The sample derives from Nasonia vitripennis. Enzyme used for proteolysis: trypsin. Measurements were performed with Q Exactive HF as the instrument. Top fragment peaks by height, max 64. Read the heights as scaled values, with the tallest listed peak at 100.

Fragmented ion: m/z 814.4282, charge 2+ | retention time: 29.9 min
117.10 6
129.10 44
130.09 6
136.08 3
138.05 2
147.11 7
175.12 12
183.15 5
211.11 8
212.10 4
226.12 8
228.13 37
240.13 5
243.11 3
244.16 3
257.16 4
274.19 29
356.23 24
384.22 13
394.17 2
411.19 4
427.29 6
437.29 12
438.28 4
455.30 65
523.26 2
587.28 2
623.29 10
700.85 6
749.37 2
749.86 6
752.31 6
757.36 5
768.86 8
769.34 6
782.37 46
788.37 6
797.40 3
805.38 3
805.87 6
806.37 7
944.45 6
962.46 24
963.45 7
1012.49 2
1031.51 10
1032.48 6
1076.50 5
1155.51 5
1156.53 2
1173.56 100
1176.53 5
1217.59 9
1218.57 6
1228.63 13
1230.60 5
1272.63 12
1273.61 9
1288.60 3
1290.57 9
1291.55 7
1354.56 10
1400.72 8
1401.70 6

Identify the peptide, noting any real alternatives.
VQKVPNPIESC(cam)TQK (99%)

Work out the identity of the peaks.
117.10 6 ?
129.10 44 y1-H2O
130.09 6 y1-NH3
136.08 3 ?
138.05 2 ?
147.11 7 y1
175.12 12 ?
183.15 5 ?
211.11 8 b2-NH3
212.10 4 internal-PN
226.12 8 ?
228.13 37 b2
240.13 5 ?
243.11 3 ?
244.16 3 ?
257.16 4 y2-H2O
274.19 29 ?
356.23 24 b3
384.22 13 ?
394.17 2 ?
411.19 4 ?
427.29 6 ?
437.29 12 b4-H2O
438.28 4 ?
455.30 65 b4
523.26 2 ?
587.28 2 y10++
623.29 10 y5
700.85 6 ?
749.37 2 ?
749.86 6 ?
752.31 6 y6
757.36 5 ?
768.86 8 ?
769.34 6 ?
782.37 46 ?
788.37 6 ?
797.40 3 ?
805.38 3 ?
805.87 6 ?
806.37 7 ?
944.45 6 y8-H2O
962.46 24 y8
963.45 7 ?
1012.49 2 ?
1031.51 10 ?
1032.48 6 ?
1076.50 5 y9
1155.51 5 ?
1156.53 2 y10-NH3
1173.56 100 y10
1176.53 5 ?
1217.59 9 ?
1218.57 6 ?
1228.63 13 ?
1230.60 5 ?
1272.63 12 y11
1273.61 9 ?
1288.60 3 ?
1290.57 9 ?
1291.55 7 ?
1354.56 10 ?
1400.72 8 y12
1401.70 6 ?